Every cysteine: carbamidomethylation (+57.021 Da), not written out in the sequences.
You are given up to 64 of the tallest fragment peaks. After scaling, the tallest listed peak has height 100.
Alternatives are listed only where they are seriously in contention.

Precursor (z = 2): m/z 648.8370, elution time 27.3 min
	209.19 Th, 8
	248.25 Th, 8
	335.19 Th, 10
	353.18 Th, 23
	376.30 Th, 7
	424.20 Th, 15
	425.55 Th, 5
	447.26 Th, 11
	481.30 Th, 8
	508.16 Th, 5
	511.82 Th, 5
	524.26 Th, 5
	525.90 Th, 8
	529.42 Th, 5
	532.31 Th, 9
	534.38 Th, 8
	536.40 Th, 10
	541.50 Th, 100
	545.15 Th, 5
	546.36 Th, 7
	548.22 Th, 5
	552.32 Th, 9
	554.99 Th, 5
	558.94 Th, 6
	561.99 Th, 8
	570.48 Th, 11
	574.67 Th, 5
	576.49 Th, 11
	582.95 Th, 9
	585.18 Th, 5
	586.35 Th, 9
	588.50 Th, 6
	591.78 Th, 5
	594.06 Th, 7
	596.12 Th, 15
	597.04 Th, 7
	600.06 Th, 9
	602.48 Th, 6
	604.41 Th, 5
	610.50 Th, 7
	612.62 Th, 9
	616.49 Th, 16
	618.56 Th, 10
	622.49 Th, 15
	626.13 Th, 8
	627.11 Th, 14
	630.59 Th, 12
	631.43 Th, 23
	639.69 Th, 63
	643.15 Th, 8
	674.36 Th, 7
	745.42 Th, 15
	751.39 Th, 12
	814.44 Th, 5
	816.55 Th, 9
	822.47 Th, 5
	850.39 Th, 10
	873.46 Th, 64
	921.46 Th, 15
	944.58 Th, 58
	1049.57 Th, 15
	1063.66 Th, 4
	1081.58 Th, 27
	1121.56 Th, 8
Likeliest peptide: SQHAGAAQVAQTK
Confidence: confident, 99%
Next best: none
Mods: none
Elemental formula: C53H89N19O19
Calculated monoisotopic mass: 1295.6582 Da
Precursor mass error: +1.0 ppm
Matched intensity: 62%
Backbone bonds with an ion: 10 of 12
Source protein: ATP-dependent RNA helicase (DDX1, A0A6J0T1K7)
Residues: 269-281
Taxon: Pogona vitticeps
Residues the ladder does not order: S1-Q2, T12-K13
Fragment annotation: [(248.25, "y2"), (376.30, "y3"), (447.26, "y4"), (546.36, "y5"), (674.36, "y6"), (745.42, "y7"), (816.55, "y8"), (873.46, "y9"), (944.58, "y10"), (1081.58, "y11"), (541.50, "y11++"), (353.18, "b3"), (424.20, "b4"), (481.30, "b5"), (552.32, "b6"), (751.39, "b8"), (850.39, "b9"), (921.46, "b10"), (1049.57, "b11"), (1063.66, "y11-H2O"), (532.31, "y11-H2O++"), (335.19, "b3-H2O"), (534.38, "b6-H2O"), (524.26, "a6"), (822.47, "a9"), (639.69, "p-H2O++")]

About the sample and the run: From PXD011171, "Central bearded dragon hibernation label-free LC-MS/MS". Sample: Pogona vitticeps. The digestion used trypsin. Measurements were performed with Orbitrap Fusion Lumos as the instrument. MS2 resolution: low (0.5 m/z tolerance).